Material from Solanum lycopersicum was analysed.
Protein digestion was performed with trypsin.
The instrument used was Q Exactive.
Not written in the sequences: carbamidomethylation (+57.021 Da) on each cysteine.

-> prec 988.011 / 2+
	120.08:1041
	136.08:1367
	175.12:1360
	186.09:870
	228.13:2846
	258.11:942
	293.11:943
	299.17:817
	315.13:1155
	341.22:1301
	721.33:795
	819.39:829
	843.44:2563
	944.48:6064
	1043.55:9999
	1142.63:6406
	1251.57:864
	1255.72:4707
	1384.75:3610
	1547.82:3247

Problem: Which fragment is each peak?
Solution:
m/z 175.12: y1
m/z 843.44: y7
m/z 944.48: y8
m/z 1043.55: y9
m/z 1142.63: y10
m/z 1255.72: y11
m/z 1384.75: y12
m/z 1547.82: y13
m/z 299.17: b3
m/z 186.09: int GQ
m/z 258.11: int QE
m/z 293.11: int EY
m/z 315.13: int GQE
m/z 136.08: immonium Y

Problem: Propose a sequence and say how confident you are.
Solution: {"IGQEYELVVTTYAGLYR": "99%"}

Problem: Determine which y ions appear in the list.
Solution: y1, y7, y8, y9, y10, y11, y12 and y13.

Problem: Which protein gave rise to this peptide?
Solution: Indole-3-acetic acid-amido synthetase GH3.6 (GH3-15, A0A3Q7J1F6), residues 402 to 418.

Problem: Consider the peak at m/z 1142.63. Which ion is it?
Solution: At m/z 1142.63 the ion is y10, which denotes the last 10 residues (VVTTYAGLYR), charge 1+.

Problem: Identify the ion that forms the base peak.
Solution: You are looking at y9 at m/z 1043.55, which corresponds to the last 9 residues (VTTYAGLYR), charge 1+.